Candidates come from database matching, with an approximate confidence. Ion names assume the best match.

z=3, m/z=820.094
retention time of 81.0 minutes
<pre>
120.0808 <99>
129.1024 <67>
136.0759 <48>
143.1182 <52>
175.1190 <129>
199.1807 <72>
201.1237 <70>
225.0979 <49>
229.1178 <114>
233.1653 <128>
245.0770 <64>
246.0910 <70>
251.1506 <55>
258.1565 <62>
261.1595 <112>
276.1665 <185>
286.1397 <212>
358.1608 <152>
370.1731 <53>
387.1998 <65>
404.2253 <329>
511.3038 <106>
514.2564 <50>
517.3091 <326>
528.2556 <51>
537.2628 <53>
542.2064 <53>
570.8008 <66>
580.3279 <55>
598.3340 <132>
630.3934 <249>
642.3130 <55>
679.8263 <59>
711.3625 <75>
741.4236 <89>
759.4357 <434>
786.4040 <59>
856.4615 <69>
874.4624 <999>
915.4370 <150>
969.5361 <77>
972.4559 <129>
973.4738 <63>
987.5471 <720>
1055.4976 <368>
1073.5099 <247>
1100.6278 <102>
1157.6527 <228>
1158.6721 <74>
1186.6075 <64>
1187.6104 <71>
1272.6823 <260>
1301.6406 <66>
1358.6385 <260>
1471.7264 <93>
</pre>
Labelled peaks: 175.1190: y(1); 276.1665: y(2); 404.2253: y(3); 517.3091: y(4); 630.3934: y(5); 759.4357: y(6); 874.4624: y(7); 987.5471: y(8); 1100.6278: y(9); 1157.6527: y(10); 1272.6823: y(11); 261.1595: b(2); 511.3038: b(4); 598.3340: b(5); 786.4040: b(7); 915.4370: b(8); 972.4559: b(9); 1073.5099: b(10); 537.2628: b(10)++; 1358.6385: b(13); 679.8263: b(13)++; 1471.7264: b(14); 258.1565: y(2)-H2O; 387.1998: y(3)-NH3; 741.4236: y(6)-H2O; 969.5361: y(8)-H2O; 580.3279: b(5)-H2O; 711.3625: b(6)-H2O; 1055.4976: b(10)-H2O; 528.2556: b(10)-H2O++; 642.3130: b(12)-H2O++; 233.1653: a(2); 201.1237: internal IN[Deamidated]-CO; 225.0979: internal HS; 229.1178: internal IN[Deamidated]; 245.0770: internal DE; 251.1506: internal IH; 286.1397: internal IN[Deamidated]G; 358.1608: internal LDE; 120.0808: immonium F
Candidate sequences:
#1 LFIHSMGEGTIN[Deamidated]GLLDELLQTR 0.99
Calculated mass: 2457.2574 Da
From protein: Caspase recruitment domain-containing protein 16 (CARD16, Q5EG05)
Location: 12-33
Protein's organism: Homo sapiens

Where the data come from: The analysed material came from Homo sapiens. Experimental condition: clinical group: histologically normal; time: adult; material: monocytes; extract: basic reversed-phase peptide fractionation; method: basic reversed-phase fractionation, LTQ Orbitrap Elite; fraction: 05. The proteins were cleaved with trypsin. MS2 fragmentation method: HCD.